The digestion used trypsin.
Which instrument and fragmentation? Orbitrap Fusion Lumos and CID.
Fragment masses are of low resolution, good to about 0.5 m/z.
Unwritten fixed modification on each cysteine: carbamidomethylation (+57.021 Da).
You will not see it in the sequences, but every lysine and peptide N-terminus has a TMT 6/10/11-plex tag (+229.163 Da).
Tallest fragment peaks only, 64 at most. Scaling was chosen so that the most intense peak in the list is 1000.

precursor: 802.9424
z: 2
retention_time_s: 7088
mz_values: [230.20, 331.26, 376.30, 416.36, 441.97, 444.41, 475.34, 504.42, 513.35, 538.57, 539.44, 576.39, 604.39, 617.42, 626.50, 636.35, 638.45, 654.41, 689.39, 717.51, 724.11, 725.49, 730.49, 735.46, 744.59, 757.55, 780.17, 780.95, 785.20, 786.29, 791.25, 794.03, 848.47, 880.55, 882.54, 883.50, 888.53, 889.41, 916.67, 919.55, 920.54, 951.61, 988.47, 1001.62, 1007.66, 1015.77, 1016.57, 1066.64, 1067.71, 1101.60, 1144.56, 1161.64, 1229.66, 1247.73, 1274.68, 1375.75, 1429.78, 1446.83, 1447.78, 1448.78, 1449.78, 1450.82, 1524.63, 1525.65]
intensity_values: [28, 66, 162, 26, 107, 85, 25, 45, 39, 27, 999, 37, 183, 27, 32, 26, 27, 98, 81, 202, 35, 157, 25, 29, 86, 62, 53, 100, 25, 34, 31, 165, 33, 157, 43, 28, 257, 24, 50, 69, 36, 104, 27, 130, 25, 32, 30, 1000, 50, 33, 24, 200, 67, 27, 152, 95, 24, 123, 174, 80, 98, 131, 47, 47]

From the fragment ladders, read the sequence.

Precursor at m/z 802.9424 and 2+, hence neutral mass 1603.870 Da.

From a start of water plus a proton (19.018), the y ions read from the C-terminal end:
y1 376.30: +357.28 = K(+229.16)
y2 539.44: +163.14 = Y
y3 654.41: +114.97 = D
y4 725.49: +71.08 = A
y5 888.53: +163.04 = Y
y6 1001.62: +113.09 = L/I
y7 1161.64: +160.02 = C(+57.02)
y8 1274.68: +113.04 = L/I
Taking the last y ion from MH+ leaves 330.20 = T with the terminal +229.16

b ladder, read from the N-terminal end, beginning with a proton (1.007):
b1 331.26: +330.25 = T with the terminal +229.16
b2 444.41: +113.15 = L/I
b3 604.39: +159.98 = C(+57.02)
b4 717.51: +113.12 = L/I
b5 880.55: +163.04 = Y
b6 951.61: +71.06 = A
b7 1066.64: +115.03 = D
b8 1229.66: +163.02 = Y
Delta mass, final b ion to full peptide (MH+ minus water): 357.21 = K(+229.16)

Match: TLCIYADYK, calculated mass 1603.869 Da. Telling L from I takes more than these masses.

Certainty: 0.99
Ion assignments:
y1 376.30
y2 539.44
y3 654.41
y4 725.49
y5 888.53
y6 1001.62
y7 1161.64
y8 1274.68
b1 331.26
b2 444.41
b3 604.39
b4 717.51
b5 880.55
b6 951.61
b7 1066.64
b8 1229.66
y3-H2O 636.35
y7-NH3 1144.56
a2 416.36
a3 576.39
a4 689.39
precursor-H2O^2 794.03
y5 M+1 889.41
b7 M+1 1067.71